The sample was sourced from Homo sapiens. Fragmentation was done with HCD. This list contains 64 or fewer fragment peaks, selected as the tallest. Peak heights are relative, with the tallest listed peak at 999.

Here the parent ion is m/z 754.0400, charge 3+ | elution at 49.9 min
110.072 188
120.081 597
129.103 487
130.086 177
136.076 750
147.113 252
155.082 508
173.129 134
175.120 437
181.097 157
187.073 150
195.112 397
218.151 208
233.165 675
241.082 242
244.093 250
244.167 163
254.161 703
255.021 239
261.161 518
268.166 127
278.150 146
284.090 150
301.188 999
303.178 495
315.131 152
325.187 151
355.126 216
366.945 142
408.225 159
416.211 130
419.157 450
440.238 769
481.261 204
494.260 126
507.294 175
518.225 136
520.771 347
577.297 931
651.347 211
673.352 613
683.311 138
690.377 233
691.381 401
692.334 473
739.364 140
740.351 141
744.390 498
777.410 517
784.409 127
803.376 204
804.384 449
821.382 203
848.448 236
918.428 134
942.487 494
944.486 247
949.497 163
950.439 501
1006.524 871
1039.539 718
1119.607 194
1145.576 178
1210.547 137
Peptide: GDPGLGTVEDQ(deam)ALGTASLHHQR
Chance of being right: 65%
Runners-up: GDPGLGTVEDQALGTASLHHQR via the M+1 peak (20%)
Precursor neutral mass: 2259.098 Da
Interpreted peaks under the best match:
175.120,y1
303.178,y2
440.238,y3
577.297,y4
690.377,y5
777.410,y6
848.448,y7
949.497,y8
1006.524,y9
1119.607,y10
673.352,y5-NH3
416.211,y7-NH3++
651.347,y12-H2O++
268.166,internal PGL
325.187,internal PGLG
110.072,immonium H